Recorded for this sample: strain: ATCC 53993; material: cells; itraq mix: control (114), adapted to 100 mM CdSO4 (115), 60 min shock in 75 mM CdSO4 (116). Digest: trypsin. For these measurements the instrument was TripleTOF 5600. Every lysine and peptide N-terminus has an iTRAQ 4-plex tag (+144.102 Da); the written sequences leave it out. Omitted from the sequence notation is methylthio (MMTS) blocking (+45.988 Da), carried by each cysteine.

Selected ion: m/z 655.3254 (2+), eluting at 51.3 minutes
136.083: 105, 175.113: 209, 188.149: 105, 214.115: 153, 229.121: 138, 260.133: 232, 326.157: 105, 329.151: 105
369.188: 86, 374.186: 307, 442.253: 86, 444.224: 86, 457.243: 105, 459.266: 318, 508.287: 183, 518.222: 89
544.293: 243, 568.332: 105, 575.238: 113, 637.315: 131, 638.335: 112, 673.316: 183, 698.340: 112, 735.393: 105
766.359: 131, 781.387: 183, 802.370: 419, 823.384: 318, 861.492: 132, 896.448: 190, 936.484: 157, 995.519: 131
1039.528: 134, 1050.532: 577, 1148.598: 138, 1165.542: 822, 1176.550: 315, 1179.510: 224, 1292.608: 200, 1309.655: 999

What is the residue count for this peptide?
Number of residues: 10.

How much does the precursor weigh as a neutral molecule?
It is 1308.636 Da, since (m/z − 1.00728) × 2 gives that value.

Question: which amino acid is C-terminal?
Arginine, i.e. R.

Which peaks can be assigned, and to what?
y4 508.287
y6 +EE 766.359
y7 +G 823.384
y8 +L 936.484
y9 +N 1050.532
b1 +D 260.133
b2 +N 374.186
b4 +LG 544.293
b5 +E 673.316
b6 +E 802.370
a3 459.266
precursor 1309.655

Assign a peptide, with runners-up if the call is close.
DNLGEEVYAR
Confidence: high, 99%

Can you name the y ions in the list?
y4, y6, y7, y8 and y9.

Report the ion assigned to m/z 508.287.
m/z 508.287 is due to y4, that is, the last 4 residues (VYAR), charge 1+.

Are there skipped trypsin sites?
None were missed.

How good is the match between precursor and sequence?
The calculated value is m/z 655.3289, and the resulting error is -5.3 ppm.